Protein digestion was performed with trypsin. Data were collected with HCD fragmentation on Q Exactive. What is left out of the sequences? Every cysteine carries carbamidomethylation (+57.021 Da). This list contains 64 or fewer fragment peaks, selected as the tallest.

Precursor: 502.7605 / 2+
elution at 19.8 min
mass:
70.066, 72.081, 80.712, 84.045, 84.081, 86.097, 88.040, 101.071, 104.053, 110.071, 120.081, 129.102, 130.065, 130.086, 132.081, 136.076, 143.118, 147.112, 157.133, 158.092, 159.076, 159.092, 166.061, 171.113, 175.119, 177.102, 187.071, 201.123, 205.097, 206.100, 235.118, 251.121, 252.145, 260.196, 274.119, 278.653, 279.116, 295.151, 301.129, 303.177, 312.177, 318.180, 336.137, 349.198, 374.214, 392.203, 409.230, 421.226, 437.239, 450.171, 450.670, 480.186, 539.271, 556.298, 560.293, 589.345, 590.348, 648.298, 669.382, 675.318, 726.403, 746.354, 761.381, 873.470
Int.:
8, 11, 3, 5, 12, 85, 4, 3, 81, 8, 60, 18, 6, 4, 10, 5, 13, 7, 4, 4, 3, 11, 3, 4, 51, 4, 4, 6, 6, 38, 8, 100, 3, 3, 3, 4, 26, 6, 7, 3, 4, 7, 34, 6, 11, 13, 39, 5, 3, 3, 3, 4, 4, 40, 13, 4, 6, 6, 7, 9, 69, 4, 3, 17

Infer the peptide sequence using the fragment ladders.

The precursor appears at m/z 502.7605 with charge 2+; its neutral mass is 1003.506 Da.

The y series goes from the C-terminus, and its starting value is water plus a proton (19.018):
y1 175.119: +156.101 = R
y2 312.177: +137.058 = H
y3 409.230: +97.053 = P
y4 556.298: +147.068 = F
y5 669.382: +113.084 = L/I
y6 726.403: +57.021 = G
y7 873.470: +147.067 = F
Remainder from the last y ion to MH+: 131.04 = M

b series read N-terminus first; origin at a proton (1.007):
b2 279.116: +278.109 = tentatively D + Y, or F + M, order unknown
b3 336.137: +57.021 = G

The peptide MFGIFPHR is the match, with a theoretical mass of 1003.506 Da. These steps cannot tell L from I.

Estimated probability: 99%
Peaks accounted for: 251.121 is a2, 86.097 is imm(L/I), 104.053 is imm(M), 726.403 is y6, 120.081 is imm(F), 175.119 is y1, 556.298 is y4, 409.230 is y3, 336.137 is b3, 279.116 is b2, 873.470 is y7, 143.118 is internal GI-CO, 392.203 is y3-NH3, 235.118 is internal PH, 70.066 is imm(P), 110.071 is imm(H), 318.180 is internal FGI, 669.382 is y5, 295.151 is y2-NH3, 205.097 is internal FG, 312.177 is y2, 177.102 is internal FG-CO, 158.092 is y1-NH3, 171.113 is internal GI, 278.653 is y4++, 539.271 is y4-NH3, 437.239 is y7++